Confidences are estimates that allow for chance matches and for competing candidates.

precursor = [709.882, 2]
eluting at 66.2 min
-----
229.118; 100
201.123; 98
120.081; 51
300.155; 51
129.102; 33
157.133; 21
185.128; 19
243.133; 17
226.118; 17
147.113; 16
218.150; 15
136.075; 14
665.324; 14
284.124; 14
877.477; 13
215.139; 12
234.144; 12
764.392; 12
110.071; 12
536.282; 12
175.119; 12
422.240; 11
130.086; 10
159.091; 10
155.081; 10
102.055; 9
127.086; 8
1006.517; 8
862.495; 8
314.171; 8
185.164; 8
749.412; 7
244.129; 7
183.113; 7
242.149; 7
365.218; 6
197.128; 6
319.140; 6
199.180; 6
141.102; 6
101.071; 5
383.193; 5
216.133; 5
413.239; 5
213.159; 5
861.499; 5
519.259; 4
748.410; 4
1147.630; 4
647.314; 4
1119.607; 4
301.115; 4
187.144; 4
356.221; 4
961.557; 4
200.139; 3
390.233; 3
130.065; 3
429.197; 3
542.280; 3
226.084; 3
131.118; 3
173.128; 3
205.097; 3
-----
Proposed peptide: DLALELVENGFAK, 0.99
PTMs: none; Monoisotopic mass: 1417.7453 Da; Explained intensity: 72%; Backbone bonds with an ion: 11 of 12; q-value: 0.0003
Peaks accounted for: 229.118 (b2); 201.123 (a2); 120.081 (Imm-F); 300.155 (b3); 129.102 (y1-H2O); 157.133 (int. LA-CO); 185.128 (int. LA); 243.133 (int. LE); 147.113 (y1); 218.150 (y2); 665.324 (y6); 877.477 (y8); 215.139 (int. LE-CO); 764.392 (y7); 536.282 (y5); 422.240 (y4); 130.086 (y1-NH3); 102.055 (Imm-E); 1006.517 (y9); 314.171 (int. ALE); 185.164 (int. LV-CO); 365.218 (y3); 319.140 (int. NGF); 413.239 (b4); 213.159 (int. LV); 519.259 (y5-NH3); 647.314 (y6-H2O); 1119.607 (y10); 301.115 (int. ENG); 200.139 (y2-H2O); 542.280 (b5); 205.097 (int. GF)

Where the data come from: Proteins were proteolysed with trypsin. Fragmentation by HCD.